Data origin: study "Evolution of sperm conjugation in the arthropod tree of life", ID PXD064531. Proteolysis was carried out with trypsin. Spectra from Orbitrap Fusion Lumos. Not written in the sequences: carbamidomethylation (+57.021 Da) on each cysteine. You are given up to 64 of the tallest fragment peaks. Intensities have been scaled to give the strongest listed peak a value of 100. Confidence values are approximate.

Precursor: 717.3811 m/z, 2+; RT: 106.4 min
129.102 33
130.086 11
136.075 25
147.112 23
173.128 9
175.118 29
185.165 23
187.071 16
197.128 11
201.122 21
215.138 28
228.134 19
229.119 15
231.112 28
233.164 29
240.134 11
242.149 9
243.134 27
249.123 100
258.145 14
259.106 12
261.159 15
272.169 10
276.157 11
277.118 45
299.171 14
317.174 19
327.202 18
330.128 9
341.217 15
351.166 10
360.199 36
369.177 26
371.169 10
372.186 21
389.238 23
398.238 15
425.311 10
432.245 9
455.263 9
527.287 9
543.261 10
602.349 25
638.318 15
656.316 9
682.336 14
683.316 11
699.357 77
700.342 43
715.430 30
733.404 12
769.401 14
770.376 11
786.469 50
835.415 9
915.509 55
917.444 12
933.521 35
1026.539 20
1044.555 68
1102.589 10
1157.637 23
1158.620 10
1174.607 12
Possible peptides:
* EFLEEALNVLEK	0.99
Modified residues: none; Elemental formula: C65H104N14O22; Calculated monoisotopic mass: 1432.7450 Da; From protein: Nudix hydrolase domain-containing protein (g.2335, A0A1B6EWL6); Order not shown by the fragments: E1-F2, N8-V9
Matched peaks: 129.102: y1-18, 130.086: y1-17, 147.112: y1, 249.123: a2, 258.145: y2-18, 259.106: b2-18, 276.157: y2, 277.118: b2, 299.171: int. ALN, 327.202: int. LNV, 330.128: int. EEA, 389.238: y3, 398.238: int. ALNV, 602.349: y5, 715.430: y6, 786.469: y7, 915.509: y8, 1026.539: y9-18, 1044.555: y9, 1157.637: y10